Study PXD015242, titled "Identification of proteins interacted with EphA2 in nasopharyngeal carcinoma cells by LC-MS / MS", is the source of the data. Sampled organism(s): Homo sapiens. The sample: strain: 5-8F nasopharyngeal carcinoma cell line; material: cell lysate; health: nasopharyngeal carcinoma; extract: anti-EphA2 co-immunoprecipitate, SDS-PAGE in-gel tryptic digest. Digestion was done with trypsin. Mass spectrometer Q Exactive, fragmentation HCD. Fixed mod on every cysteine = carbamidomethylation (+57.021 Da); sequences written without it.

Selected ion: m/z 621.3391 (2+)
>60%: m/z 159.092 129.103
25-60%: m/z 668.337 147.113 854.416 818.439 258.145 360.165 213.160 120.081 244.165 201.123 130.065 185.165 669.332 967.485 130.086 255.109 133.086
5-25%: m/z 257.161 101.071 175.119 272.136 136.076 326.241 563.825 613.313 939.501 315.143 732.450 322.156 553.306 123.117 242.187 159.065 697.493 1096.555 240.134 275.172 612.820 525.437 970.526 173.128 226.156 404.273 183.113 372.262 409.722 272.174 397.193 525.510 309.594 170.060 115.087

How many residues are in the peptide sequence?
Number of residues: 10.

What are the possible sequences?
DRPLADWLQK
Est. probability: 99%

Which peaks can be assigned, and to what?
147.113 [y_1] | 275.172 [y_2] | 970.526 [y_8] | 563.825 [y_9(2+)] | 272.136 [b_2] | 553.306 [b_5] | 668.337 [b_6] | 854.416 [b_7] | 129.103 [y_1-H2O] | 130.086 [y_1-NH3] | 257.161 [y_2-H2O] | 258.145 [y_2-NH3] | 255.109 [b_2-NH3] | 612.820 [precursor-NH3(2+)] | 101.071 [immonium Q] | 159.092 [immonium W]

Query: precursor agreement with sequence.
Compared with the calculated m/z (621.3355), the error amounts to +5.8 ppm.

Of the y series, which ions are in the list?
y1, y2, y8 and y9.

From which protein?
Phosphatidylinositol 4-phosphate 3-kinase C2 domain-containing subunit beta (PIK3C2B, O00750), residues 1153 to 1162.